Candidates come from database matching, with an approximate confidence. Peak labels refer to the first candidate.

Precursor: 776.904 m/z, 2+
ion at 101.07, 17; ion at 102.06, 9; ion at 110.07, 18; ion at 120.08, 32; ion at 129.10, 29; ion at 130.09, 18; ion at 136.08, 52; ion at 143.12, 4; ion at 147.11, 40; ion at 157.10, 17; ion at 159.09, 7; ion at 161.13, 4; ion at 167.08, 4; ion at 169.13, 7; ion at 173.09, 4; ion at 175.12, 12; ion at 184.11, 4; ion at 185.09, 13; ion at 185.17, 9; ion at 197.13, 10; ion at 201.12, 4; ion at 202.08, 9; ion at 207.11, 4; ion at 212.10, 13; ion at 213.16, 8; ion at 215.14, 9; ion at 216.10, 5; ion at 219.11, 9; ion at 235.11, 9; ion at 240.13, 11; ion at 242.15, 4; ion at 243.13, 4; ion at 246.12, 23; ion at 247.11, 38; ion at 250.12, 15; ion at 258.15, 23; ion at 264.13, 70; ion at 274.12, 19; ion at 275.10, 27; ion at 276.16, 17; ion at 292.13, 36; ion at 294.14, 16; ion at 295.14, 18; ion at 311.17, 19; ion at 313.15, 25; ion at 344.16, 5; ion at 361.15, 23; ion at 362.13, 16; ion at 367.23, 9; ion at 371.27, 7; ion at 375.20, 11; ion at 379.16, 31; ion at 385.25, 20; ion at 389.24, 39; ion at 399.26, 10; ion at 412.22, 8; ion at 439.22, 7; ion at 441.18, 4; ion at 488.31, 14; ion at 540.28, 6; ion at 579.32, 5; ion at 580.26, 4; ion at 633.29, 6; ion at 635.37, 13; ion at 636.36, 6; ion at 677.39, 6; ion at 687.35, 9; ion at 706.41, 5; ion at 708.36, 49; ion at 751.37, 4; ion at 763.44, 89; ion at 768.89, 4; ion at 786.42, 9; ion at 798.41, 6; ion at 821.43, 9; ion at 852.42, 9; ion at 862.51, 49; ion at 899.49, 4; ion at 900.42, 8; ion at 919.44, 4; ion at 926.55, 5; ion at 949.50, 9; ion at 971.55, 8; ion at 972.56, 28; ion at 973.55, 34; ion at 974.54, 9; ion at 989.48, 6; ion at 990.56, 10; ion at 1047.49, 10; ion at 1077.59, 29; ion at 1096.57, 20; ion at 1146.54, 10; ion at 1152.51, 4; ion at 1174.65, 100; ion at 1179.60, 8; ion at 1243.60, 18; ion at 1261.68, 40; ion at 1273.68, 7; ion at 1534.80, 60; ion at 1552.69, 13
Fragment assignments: y1 +K at 147.11; y2 +E at 276.16; y3 +L at 389.24; y4 +V at 488.31; y5 +F at 635.37; y6 +A at 706.41; y7 +G at 763.44; y8 +V at 862.51; y9 +Q at 990.56; y10 +S at 1077.59; y11 +P at 1174.65; y12 +S at 1261.68; b2 +QY at 292.13; b3 +S at 379.16; y1-H2O at 129.10; y1-NH3 at 130.09; y2-H2O at 258.15; y9-H2O at 972.56; y11-NH3²⁺ at 579.32; b2-H2O at 274.12; b2-NH3 at 275.10; b3-H2O at 361.15; b3-NH3 at 362.13; b9-H2O at 900.42; b10-H2O at 1047.49; b11-H2O at 1146.54; a1 at 101.07; a2 at 264.13; internal VG at 157.10; internal SP-H2O at 167.08; internal SP at 185.09; internal VL-CO at 185.17; internal VL at 213.16; internal LE-CO at 215.14; internal SQ at 216.10; internal AF at 219.11; internal LE at 243.13; internal PSQ-H2O at 295.14; internal PSQ at 313.15; internal VGAF at 375.20; internal PSQV at 412.22; internal PSQVGA at 540.28; Imm-E at 102.06; Imm-F at 120.08; Imm-Y at 136.08
Peptide call: QYSPSQVGAFVLEK
Confidence: secure
Modifications: none; Elemental formula: C71H109N17O22; Monoisotopic mass: 1551.7933 Da; Share of listed intensity explained: 63%; Bonds covered: 12 of 13; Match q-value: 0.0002; Species: Trypanosoma brucei

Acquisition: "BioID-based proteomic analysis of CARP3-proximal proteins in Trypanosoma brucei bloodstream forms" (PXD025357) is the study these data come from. Taxon: Trypanosoma brucei. Sample details: material: cells; time: bloodstream form. Digestion: trypsin. Instrument = Q Exactive. Where isotope peaks gave a fragment's charge, it was converted to its singly charged m/z.